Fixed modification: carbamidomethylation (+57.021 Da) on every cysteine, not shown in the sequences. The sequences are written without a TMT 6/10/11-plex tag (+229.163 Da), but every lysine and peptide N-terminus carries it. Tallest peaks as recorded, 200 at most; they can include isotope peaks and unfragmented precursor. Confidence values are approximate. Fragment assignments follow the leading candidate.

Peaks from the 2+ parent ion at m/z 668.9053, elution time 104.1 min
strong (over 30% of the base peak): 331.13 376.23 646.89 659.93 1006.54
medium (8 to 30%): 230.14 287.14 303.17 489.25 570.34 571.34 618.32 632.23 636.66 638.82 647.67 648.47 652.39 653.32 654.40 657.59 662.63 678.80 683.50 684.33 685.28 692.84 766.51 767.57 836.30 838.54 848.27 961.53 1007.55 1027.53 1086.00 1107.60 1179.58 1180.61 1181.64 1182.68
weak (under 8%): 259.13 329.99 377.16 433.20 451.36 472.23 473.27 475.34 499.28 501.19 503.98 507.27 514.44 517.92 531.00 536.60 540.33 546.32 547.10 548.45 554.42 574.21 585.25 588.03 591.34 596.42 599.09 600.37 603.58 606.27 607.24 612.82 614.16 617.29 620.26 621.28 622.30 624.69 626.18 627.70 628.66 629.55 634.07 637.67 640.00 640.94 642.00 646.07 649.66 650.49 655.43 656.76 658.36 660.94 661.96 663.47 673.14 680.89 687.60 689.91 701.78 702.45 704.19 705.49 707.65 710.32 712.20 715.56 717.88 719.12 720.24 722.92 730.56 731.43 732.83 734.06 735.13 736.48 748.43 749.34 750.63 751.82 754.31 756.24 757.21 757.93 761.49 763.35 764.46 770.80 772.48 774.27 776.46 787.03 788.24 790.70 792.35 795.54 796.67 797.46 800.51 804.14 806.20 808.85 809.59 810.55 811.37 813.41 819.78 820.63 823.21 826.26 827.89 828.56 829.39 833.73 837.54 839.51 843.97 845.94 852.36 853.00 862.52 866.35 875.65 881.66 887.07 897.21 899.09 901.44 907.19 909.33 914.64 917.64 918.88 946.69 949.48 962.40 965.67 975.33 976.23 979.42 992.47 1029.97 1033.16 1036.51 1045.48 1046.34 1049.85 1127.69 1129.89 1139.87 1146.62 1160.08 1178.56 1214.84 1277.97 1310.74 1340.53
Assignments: 303.17 -> a1, 331.13 -> b1, 376.23 -> y1, 377.16 -> y1 isotope, 489.25 -> y2, 499.28 -> b3, 652.39 -> y3, 659.93 -> p-H2O++, 685.28 -> b4, 838.54 -> y4, 839.51 -> y4 isotope, 848.27 -> b5, 961.53 -> b6, 962.40 -> b6 isotope, 1006.54 -> y6, 1007.55 -> y6 isotope
Possible identities: {"TPAWYLK": 0.90}
Elemental formula: C60[13C]8H103N11[15N]2O14 | Calculated mass: 1335.7957 Da | Error: +0.3 ppm | Bond coverage: 5 of 6 | Protein match: Mitogen-activated protein kinase kinase kinase 5 (MAP3K5, Q99683) | Location: 506-512 | Organism: Homo sapiens | Observed mass: 1335.796 Da | Order not shown by the fragments: P2-A3

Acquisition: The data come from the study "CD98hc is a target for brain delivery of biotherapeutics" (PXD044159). Sample origin: Homo sapiens. Digestion: trypsin. The fragmentation method was CID, and the measurements were made on Orbitrap Fusion. Expect fragment mass errors of up to 0.5 m/z.